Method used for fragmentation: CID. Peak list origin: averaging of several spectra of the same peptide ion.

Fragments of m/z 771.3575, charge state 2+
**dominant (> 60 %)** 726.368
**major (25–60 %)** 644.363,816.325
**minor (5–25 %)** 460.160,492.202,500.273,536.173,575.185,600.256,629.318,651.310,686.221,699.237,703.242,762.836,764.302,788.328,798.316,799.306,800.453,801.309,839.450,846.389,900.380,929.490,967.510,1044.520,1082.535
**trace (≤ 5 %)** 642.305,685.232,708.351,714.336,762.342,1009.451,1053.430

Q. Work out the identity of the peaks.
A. 500.273 y4 | 629.318 y5 | 726.368 y6 | 839.450 y7 | 967.510 y8 | 1082.535 y9 | 460.160 b4 | 575.185 b5 | 703.242 b6 | 816.325 b7 | 708.351 y6-H2O | 685.232 b6-H2O | 686.221 b6-NH3 | 798.316 b7-H2O | 799.306 b7-NH3 | 788.328 a7 | 762.342 prec-H2O^2+ | 762.836 prec-NH3^2+

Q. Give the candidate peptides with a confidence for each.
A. TDDQDQLPEPVER, 99%

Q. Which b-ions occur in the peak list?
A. b4, b5, b6 and b7.

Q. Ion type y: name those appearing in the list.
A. y4, y5, y6, y7, y8 and y9.